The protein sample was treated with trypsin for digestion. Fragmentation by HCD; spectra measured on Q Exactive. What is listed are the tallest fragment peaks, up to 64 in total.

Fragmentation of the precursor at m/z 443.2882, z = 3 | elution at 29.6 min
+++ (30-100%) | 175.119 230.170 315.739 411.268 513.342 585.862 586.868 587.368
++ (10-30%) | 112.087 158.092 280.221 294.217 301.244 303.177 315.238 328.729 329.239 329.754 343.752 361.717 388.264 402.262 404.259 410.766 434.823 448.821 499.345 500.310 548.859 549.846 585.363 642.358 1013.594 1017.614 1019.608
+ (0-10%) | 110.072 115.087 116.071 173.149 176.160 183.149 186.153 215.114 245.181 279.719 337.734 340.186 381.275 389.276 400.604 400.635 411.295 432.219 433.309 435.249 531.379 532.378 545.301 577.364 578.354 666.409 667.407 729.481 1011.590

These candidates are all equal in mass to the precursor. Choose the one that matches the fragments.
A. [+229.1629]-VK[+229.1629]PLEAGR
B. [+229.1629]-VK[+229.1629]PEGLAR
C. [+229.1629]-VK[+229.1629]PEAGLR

Select A ([+229.1629]-VK[+229.1629]PLEAGR).

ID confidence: 99%
Explained peaks:
y1+ 175.119
y3+ 303.177
y4+ 432.219
y5+ 545.301
y6+ 642.358
y7++ 500.310
b1+ 329.239
b2++ 343.752
b4++ 448.821
b5++ 513.342
b6++ 548.859
y1-NH3+ 158.092
y2-NH3+ 215.114
a1+ 301.244
internal-PLE 340.186
immonium R-NH3 112.087
intact tag 230.170